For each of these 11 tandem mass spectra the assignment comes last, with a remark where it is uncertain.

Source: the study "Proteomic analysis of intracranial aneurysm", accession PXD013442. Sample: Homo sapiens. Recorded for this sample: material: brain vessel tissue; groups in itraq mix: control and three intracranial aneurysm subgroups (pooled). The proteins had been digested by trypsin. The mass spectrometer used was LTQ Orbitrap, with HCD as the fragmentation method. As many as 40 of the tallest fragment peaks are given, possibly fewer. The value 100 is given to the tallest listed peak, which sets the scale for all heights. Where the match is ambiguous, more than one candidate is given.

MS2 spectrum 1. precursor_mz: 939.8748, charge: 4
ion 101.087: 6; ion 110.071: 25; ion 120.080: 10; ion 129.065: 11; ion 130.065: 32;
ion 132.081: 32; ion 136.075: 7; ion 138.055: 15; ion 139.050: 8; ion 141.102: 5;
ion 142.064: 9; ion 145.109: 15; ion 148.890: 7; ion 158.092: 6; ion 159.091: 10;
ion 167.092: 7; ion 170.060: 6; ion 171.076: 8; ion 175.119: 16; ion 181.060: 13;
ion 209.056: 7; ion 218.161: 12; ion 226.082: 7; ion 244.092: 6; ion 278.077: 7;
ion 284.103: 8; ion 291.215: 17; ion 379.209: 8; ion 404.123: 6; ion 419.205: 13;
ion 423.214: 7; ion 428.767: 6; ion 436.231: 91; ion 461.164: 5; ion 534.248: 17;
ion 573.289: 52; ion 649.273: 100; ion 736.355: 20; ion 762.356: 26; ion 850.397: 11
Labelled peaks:
175.12 → y1 +R
379.21 → y3 +GF
436.23 → y4 +G
573.29 → y5 +H
736.36 → y6 +Y
850.40 → y7 +N
534.25 → b3 +[+144.1021]-TC[+57.0215]Q
649.27 → b4 +D
762.36 → b5 +I
158.09 → y1-NH3
419.21 → y4-NH3
218.16 → a1
244.09 → int. QD
404.12 → int. C[+57.0215]QD
461.16 → int. C[+57.0215]WN
110.07 → immonium H
120.08 → immonium F
136.08 → immonium Y
159.09 → immonium W
145.11 → cleaved tag
Assignment: [+144.1021]-TC[+57.0215]QDINEC[+57.0215]ETTNEC[+57.0215]REDEMC[+57.0215]WNYHGGFR picked at isotope +1 (0.85)

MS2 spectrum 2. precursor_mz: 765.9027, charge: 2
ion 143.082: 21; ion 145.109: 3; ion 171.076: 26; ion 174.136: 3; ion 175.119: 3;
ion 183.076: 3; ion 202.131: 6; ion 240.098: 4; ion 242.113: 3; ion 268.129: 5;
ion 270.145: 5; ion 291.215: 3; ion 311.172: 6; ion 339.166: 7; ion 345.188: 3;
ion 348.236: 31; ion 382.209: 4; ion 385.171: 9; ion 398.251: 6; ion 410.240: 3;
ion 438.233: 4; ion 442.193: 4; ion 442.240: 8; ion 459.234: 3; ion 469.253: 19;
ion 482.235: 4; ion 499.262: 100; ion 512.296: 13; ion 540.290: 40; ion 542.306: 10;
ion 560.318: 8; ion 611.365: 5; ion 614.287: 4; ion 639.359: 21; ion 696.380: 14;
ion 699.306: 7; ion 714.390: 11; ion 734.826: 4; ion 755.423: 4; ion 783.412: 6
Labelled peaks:
291.22 → y1 +K[+144.1021]
348.24 → y2 +G
202.13 → b1 +[+144.1021]-G
560.32 → b5
714.39 → b7 +PG
398.25 → b3-H2O
542.31 → b5-H2O
639.36 → b6-H2O
696.38 → b7-H2O
783.41 → b8-H2O
174.14 → a1
242.11 → int. GSP
268.13 → int. P[+15.9949]GP
145.11 → cleaved tag
Assignment: [+144.1021]-GLTGSPGSP[+15.9949]GPDGK[+144.1021] (0.25); else [+144.1021]-GLTGSPGSPGP[+15.9949]DGK[+144.1021] (0.10)
These differ only in where the modification sits.

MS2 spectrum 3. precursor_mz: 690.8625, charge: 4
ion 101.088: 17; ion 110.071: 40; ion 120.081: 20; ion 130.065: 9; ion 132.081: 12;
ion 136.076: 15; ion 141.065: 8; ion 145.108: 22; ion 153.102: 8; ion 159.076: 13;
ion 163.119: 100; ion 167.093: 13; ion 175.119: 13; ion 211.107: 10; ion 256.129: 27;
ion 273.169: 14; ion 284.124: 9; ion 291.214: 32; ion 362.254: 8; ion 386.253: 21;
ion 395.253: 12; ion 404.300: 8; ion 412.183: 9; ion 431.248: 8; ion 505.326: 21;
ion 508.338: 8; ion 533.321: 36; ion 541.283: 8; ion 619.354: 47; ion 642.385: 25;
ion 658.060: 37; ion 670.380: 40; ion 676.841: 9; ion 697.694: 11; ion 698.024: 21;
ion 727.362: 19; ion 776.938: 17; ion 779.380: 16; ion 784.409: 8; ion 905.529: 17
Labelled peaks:
175.12 → y1 +R
779.38 → y7
676.84 → y11^2
727.36 → y12^2 +T
697.69 → y17^3
273.17 → b1 +[+144.1021]-Q
386.25 → b2 +L
533.32 → b3 +F
670.38 → b4 +H
541.28 → b7^2 +PE[+57.0215]Q
505.33 → a3
642.39 → a4
412.18 → int. PE[+57.0215]Q
110.07 → immonium H
120.08 → immonium F
136.08 → immonium Y
145.11 → cleaved tag
698.02 → y17^3 isotope
Assignment: [+144.1021]-QLFHPE[+57.0215]QLITGK[+144.1021]EDAANNYAR (0.35)

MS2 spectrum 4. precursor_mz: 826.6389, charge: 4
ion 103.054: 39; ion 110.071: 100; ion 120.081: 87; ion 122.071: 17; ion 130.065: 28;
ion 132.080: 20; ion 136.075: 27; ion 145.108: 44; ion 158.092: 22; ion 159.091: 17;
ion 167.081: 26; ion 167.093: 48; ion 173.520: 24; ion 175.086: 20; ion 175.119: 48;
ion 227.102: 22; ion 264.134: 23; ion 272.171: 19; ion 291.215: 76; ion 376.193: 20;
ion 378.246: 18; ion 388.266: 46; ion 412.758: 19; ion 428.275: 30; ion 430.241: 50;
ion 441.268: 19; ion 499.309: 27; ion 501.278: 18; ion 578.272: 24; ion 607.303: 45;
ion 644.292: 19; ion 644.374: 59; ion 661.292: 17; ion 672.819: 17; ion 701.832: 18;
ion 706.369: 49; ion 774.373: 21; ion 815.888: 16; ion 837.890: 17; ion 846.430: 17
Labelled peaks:
175.12 → y1 +R
644.37 → y5
846.43 → y7 +SD
578.27 → y10^2 +HGD
837.89 → y15^2
607.30 → b3 +[+144.1021]-FWE
706.37 → b4 +V
672.82 → b9^2
158.09 → y1-NH3
110.07 → immonium H
120.08 → immonium F
136.08 → immonium Y
159.09 → immonium W
145.11 → cleaved tag
Assignment: [+144.1021]-FWEVISDEH[+57.0215]GIDPTGTYHGDSDLQLDR (0.25); else [+144.1021]-FWEVISDE[+57.0215]HGIDPTGTYHGDSDLQLDR (0.10)
These differ only in where the modification sits.

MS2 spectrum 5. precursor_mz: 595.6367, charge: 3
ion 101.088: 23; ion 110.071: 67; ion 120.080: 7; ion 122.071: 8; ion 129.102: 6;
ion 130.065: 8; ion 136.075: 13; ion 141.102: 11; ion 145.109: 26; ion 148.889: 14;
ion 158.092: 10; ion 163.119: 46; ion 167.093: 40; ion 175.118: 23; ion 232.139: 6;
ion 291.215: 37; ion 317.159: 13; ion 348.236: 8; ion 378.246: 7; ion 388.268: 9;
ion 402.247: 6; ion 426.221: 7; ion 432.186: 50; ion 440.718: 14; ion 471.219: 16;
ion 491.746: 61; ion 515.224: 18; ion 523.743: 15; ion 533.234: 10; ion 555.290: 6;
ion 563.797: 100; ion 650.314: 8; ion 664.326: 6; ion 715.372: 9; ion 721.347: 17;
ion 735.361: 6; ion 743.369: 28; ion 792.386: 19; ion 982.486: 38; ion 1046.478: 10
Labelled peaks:
175.12 → y1 +R
426.22 → y3 +GH[+57.0215]
650.31 → y5 +SH
721.35 → y6 +A
792.39 → y7 +A
317.16 → b2 +[+144.1021]-GD
432.19 → b3 +D
533.23 → b4 +T
743.37 → b6 +PL
440.72 → b7^2 +H
158.09 → y1-NH3
515.22 → b4-H2O
715.37 → a6
110.07 → immonium H
145.11 → cleaved tag
Assignment: [+144.1021]-GDDTPLHLAASHGH[+57.0215]R (0.70)

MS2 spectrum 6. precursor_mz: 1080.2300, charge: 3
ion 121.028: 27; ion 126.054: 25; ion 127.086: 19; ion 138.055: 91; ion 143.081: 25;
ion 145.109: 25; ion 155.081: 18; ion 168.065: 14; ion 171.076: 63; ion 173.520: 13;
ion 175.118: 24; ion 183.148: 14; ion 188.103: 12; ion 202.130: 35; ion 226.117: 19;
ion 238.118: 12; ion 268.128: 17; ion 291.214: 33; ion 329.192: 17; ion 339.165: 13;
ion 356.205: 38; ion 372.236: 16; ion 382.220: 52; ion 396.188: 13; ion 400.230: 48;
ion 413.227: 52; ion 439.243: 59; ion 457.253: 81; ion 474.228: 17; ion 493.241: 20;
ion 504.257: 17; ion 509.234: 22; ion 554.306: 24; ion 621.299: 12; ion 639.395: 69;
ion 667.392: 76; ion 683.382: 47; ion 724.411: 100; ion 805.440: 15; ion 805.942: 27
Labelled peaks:
175.12 → y1 +R
329.19 → y3 +GP
683.38 → y7
805.44 → y16^2
202.13 → b1 +[+144.1021]-G
400.23 → b3 +PT
457.25 → b4 +G
554.31 → b5 +P
667.39 → b6 +I
724.41 → b7 +G
382.22 → b3-H2O
439.24 → b4-H2O
372.24 → a3
639.40 → a6
127.09 → int. GP-CO
143.08 → int. P[+15.9949]G-CO
155.08 → int. GP
171.08 → int. P[+15.9949]G
226.12 → int. GPA
268.13 → int. GPP[+15.9949]
339.17 → int. P[+15.9949]GPA
396.19 → int. P[+15.9949]GPAG
493.24 → int. PP[+15.9949]GPAG
145.11 → cleaved tag
805.94 → y16^2 isotope
Assignment: [+144.1021]-GPTGPIGPP[+15.9949]GPAGQP[+15.9949]GDK[+144.1021]GEGGAP[+15.9949]GLP[+15.9949]GIAGPR (0.25)

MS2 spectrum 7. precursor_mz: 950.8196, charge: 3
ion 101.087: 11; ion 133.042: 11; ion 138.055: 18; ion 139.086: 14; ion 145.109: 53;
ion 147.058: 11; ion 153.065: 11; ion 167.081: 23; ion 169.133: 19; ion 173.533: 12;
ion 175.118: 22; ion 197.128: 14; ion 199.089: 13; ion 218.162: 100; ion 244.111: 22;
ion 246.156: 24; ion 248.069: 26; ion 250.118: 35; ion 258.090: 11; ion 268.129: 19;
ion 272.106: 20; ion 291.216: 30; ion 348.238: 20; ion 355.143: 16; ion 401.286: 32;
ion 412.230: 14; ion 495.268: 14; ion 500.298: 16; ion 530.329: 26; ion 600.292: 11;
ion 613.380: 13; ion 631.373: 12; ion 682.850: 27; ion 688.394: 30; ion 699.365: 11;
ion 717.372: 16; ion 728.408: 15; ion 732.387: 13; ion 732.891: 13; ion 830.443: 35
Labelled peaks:
175.12 → y1 +R
401.29 → y3 +II
530.33 → y4 +E
682.85 → y10^2
732.39 → y11^2 +V
830.44 → y13^2 +PV
246.16 → b1 +[+144.1021]-T
717.37 → b5
600.29 → b4-H2O
699.37 → b5-H2O
218.16 → a1
133.04 → immonium C(cam)
145.11 → cleaved tag
732.89 → y11^2 isotope
Assignment: [+144.1021]-TPC[+71.0371]TVSC[+57.0215]NIPVVSGK[+144.1021]EC[+57.0215]EEIIR (0.40)

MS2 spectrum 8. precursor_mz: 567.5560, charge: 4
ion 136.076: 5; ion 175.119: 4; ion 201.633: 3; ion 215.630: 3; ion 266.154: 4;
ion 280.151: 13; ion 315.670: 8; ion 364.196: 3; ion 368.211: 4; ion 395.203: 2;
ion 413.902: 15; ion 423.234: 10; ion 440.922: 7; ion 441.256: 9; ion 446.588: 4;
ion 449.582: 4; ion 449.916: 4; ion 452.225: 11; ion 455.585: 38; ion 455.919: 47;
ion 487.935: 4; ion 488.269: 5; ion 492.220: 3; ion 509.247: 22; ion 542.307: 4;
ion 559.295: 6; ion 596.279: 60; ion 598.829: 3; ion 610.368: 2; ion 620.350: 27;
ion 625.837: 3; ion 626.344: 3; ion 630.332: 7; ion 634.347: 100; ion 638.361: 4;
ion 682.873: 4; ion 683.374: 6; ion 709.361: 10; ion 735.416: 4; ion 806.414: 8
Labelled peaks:
175.12 → y1 +R
395.20 → y3 +GY
452.23 → y4 +G
509.25 → y5 +G
596.28 → y6 +S
709.36 → y7 +I
806.41 → y8 +P
215.63 → b2^2 +[+144.1021]-RE
559.30 → b3 +E
280.15 → b3^2
630.33 → b4 +A
315.67 → b4^2
364.20 → b5^2 +P
542.31 → b8^2 +SLR
598.83 → b9^2 +P[+15.9949]
634.35 → b10^2 +A
423.23 → b10^3
682.87 → b11^2 +P
455.59 → b11^3
487.94 → b12^3 +P
492.22 → y5-NH3
625.84 → b10-NH3^2
638.36 → int. PSLRP[+15.9949]A
136.08 → immonium Y
455.92 → b11^3 isotope
488.27 → b12^3 isotope
626.34 → b10-NH3^2 isotope
683.37 → b11^2 isotope
Assignment: [+144.1021]-REEAPSLRP[+15.9949]APPPISGGGYR (0.70)

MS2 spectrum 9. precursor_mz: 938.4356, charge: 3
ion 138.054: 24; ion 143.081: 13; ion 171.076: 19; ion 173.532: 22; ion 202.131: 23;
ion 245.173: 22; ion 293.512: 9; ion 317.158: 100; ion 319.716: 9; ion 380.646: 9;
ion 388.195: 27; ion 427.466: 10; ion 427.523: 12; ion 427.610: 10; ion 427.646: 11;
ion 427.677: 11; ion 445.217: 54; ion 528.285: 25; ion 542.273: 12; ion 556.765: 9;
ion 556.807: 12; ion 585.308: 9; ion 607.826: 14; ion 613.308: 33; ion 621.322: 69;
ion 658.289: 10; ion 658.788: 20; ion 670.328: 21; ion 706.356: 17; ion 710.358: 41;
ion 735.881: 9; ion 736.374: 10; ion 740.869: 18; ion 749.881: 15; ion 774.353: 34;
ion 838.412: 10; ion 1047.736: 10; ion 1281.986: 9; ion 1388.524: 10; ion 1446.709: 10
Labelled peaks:
774.35 → y7
658.29 → y13^2
202.13 → b1 +[+144.1021]-G
317.16 → b2 +D
388.20 → b3 +A
445.22 → b4 +G
542.27 → b5 +P
613.31 → b6 +A
670.33 → b7 +G
528.29 → b9^2 +P[+15.9949]K[+144.1021]
556.81 → b10^2 +G
621.32 → b11^2 +E
706.36 → b13^2 +P[+15.9949]G
710.36 → y7-CH4SO
838.41 → y9-CH4SO
740.87 → b14-H2O^2
585.31 → a6
143.08 → int. GP[+15.9949]-CO
171.08 → int. GP[+15.9949]
Assignment: [+144.1021]-GDAGPAGP[+15.9949]K[+144.1021]GEP[+15.9949]GSP[+15.9949]GENGAP[+15.9949]GQM[+15.9949]GPR (0.55); else [+144.1021]-GDAGPAGP[+15.9949]K[+144.1021]GEP[+15.9949]GSP[+15.9949]GENGAP[+15.9949]GQMGP[+15.9949]R (0.15)
These differ only in where the modification sits.

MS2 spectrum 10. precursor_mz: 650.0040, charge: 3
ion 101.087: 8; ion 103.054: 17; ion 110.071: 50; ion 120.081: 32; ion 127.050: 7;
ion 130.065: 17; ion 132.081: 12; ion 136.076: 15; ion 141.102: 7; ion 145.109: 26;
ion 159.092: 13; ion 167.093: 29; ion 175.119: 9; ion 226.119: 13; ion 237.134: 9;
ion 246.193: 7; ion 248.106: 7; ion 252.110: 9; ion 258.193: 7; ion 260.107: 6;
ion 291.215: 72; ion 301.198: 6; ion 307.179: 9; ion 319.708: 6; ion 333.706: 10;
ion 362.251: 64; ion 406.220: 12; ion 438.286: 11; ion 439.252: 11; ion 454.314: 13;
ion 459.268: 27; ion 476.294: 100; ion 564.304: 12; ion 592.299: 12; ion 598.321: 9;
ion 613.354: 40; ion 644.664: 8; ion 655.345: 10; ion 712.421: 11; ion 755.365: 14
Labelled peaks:
291.22 → y1 +K[+144.1021]
362.25 → y2 +A
476.29 → y3 +N
613.35 → y4 +H
307.18 → y4^2
712.42 → y5 +V
406.22 → b2 +[+144.1021]-FN
592.30 → b3 +W
755.37 → b4 +Y
459.27 → y3-NH3
564.30 → a3
237.13 → int. VH
252.11 → int. HN
110.07 → immonium H
120.08 → immonium F
136.08 → immonium Y
159.09 → immonium W
145.11 → cleaved tag
Assignment: [+144.1021]-FNWYVD[-18.0106]GVEVHNAK[+144.1021] (0.50); else [+144.1021]-FNWYVDGVE[-18.0106]VHNAK[+144.1021] (0.35)
These differ only in where the modification sits.

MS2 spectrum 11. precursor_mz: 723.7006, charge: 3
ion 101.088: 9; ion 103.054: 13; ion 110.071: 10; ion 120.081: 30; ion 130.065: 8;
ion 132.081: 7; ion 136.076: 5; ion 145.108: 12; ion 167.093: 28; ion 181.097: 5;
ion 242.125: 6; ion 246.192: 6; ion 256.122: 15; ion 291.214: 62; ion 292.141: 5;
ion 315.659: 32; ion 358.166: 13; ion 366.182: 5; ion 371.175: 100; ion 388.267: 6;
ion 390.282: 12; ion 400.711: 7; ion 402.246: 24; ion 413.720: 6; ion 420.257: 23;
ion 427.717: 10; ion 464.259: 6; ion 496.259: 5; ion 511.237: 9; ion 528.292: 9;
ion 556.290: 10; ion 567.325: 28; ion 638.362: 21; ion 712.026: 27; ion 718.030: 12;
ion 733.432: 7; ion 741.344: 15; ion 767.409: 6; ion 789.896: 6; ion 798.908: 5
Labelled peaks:
291.21 → y1 +K[+144.1021]
420.26 → y2 +E
567.33 → y3 +F
638.36 → y4 +A
767.41 → y5 +E
511.24 → b3 +[+144.1021]-DGH[+57.0215]
256.12 → b3^2
402.25 → y2-H2O
741.34 → b5-H2O
371.18 → b5-H2O^2
427.72 → b6-H2O^2
718.03 → parent-NH3^3
556.29 → int. H[+57.0215]FTL
110.07 → immonium H
120.08 → immonium F
145.11 → cleaved tag
Assignment: [+144.1021]-DGH[+57.0215]FTLFAPTNEAFEK[+144.1021] (0.35)